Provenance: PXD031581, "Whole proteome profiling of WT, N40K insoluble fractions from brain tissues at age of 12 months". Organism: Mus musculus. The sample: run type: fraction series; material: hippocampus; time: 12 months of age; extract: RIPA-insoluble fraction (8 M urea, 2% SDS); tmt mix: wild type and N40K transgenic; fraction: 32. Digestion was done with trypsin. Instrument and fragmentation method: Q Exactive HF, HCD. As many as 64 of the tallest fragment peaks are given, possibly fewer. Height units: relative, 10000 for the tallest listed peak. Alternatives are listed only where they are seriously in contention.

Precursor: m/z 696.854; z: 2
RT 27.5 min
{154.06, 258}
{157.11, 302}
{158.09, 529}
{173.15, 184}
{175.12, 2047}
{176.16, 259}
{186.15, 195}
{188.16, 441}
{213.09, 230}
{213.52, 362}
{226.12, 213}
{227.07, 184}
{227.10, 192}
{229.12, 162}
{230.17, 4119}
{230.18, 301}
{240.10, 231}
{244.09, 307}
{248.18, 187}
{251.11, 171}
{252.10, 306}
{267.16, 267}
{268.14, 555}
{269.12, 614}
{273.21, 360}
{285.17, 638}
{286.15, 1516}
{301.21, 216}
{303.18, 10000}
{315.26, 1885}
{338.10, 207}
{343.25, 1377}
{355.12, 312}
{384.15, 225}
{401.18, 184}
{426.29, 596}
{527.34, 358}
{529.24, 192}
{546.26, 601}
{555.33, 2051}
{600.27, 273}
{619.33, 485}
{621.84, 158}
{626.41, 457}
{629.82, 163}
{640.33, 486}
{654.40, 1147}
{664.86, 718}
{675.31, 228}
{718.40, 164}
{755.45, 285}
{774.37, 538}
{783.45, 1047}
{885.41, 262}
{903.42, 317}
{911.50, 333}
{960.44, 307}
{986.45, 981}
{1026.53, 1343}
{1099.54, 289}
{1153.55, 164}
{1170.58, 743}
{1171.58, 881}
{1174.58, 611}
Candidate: [+229.1629]-LM[+15.9949]EVEQDQR (almost certain, 99%)
Modifications: a TMT 6/10/11-plex tag on the N-terminus and oxidation on M2; Theoretical neutral mass: 1391.6918 Da; Explained intensity: 75%; From protein: CaM kinase-like vesicle-associated protein (Camkv, Q3UHL1); Residues: 266-274; Protein's organism: Mus musculus; Measured neutral mass: 1391.693 Da; Residues whose order the peaks leave open: Q6-D7
What each peak is: y2 303.18; whole tag 230.17; b3-CH4SO 555.33; y1 175.12; a1 315.26; y2-NH3 286.15; b1 343.25; b7-CH4SO 1026.53; b4-CH4SO 654.40; b5-CH4SO 783.45; y8-CH4SO 986.45; precursor-CH4SO²⁺ 664.86; y2-H2O 285.17; y4 546.26; b2-CH4SO 426.29; y6 774.37; y1-NH3 158.09; b3 619.33; b6-CH4SO 911.50; y7 903.42; internal-QD 244.09; y1-H2O 157.11; y7-H2O 885.41; y5 675.31; y4-NH3 529.24; y3-NH3 401.18; b4 718.40; internal-EV 229.12